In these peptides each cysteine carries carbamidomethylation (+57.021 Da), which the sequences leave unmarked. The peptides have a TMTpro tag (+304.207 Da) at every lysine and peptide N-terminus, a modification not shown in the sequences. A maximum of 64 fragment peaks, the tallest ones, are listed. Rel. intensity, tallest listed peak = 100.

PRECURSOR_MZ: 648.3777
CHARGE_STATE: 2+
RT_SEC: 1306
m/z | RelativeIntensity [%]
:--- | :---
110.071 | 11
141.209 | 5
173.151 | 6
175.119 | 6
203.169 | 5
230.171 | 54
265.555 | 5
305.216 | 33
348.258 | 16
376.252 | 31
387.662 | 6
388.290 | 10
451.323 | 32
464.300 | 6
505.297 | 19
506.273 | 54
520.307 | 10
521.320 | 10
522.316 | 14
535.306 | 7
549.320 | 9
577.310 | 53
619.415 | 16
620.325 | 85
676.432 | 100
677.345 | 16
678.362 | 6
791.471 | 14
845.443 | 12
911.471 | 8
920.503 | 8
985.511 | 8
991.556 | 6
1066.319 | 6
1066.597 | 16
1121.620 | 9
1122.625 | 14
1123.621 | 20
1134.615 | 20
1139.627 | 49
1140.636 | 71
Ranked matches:
1) AEDGPAK, probability 98%
Mods: only the fixed ones
Chemical formula: C44[13C]14H96N10[15N]4O18
Calculated mass: 1294.7378 Da
Precursor mass error: +2.3 ppm
Share of listed intensity explained: 43%
Backbone bonds with an ion: 5 of 6
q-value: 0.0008
Protein match: Neuromodulin (Gap43, P06837)
Position in protein: 147-153
Species: Mus musculus
Observed mass: 1294.741 Da
Peak annotations:
* 451.323 = y1 +K
* 619.415 = y3 +PA
* 676.432 = y4 +G
* 791.471 = y5 +D
* 920.503 = y6 +E
* 376.252 = b1 +A
* 505.297 = b2 +E
* 620.325 = b3 +D
* 677.345 = b4 +G
* 845.443 = b6 +PA
* 348.258 = a1
* 305.216 = whole tag

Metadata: The sample was prepared from Mus musculus. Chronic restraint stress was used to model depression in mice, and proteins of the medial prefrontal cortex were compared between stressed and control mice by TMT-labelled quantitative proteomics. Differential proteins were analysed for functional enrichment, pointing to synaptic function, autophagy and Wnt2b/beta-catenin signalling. The sample: material: medial prefrontal cortex. Digestion enzyme: trypsin. Measured on Orbitrap Fusion Lumos.